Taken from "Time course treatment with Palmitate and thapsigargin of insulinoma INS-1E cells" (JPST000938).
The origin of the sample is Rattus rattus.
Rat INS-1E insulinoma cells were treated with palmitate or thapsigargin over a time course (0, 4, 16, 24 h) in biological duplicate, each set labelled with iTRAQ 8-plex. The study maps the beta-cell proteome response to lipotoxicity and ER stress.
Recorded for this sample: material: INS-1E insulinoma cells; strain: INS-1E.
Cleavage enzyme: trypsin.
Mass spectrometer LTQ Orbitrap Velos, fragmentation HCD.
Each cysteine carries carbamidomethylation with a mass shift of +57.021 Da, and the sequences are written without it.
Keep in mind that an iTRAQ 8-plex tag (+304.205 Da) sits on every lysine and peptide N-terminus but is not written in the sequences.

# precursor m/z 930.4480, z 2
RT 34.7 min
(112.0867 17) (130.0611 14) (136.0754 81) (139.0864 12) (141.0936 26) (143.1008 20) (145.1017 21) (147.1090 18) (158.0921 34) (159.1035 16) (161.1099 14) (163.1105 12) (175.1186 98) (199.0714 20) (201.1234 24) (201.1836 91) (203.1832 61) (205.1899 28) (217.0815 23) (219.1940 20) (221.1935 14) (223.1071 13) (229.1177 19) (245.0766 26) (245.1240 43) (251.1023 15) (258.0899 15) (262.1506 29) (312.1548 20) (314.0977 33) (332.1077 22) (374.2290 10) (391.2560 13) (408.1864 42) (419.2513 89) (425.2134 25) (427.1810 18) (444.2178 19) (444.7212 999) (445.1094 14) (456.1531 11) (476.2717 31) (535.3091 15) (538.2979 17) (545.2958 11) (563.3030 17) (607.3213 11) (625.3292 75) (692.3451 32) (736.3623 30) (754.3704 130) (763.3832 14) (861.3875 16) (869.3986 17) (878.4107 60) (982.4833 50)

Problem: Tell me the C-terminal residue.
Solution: That is arginine (R).

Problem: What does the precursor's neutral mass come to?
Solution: Multiplying (m/z − 1.00728) by 2 gives a neutral mass of 1858.881 Da.

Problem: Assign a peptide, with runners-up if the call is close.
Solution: NGSEADIDESLYSR
Probability: 99%
Competing matches: none found

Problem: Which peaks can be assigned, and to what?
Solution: 112.0867: R-NH3 immonium, 136.0754: Y immonium, 158.0921: y1-NH3, 175.1186: y1, 245.1240: y2-NH3, 262.1506: y2, 314.0977: DES-H2O internal, 332.1077: DES internal, 391.2560: a1, 408.1864: y3-NH3, 419.2513: b1, 425.2134: y3, 476.2717: b2, 535.3091: a3, 538.2979: y4, 545.2958: b3-H2O, 563.3030: b3, 607.3213: y5-H2O, 625.3292: y5, 692.3451: b4, 736.3623: y6-H2O, 754.3704: y6, 763.3832: b5, 861.3875: b6-NH3, 869.3986: y7, 878.4107: b6, 982.4833: y8

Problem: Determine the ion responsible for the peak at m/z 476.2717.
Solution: The peak at m/z 476.2717 is the ion b2, which here means the first 2 residues (NG), charge 1+.

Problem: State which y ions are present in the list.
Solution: y1, y2, y3, y4, y5, y6, y7 and y8.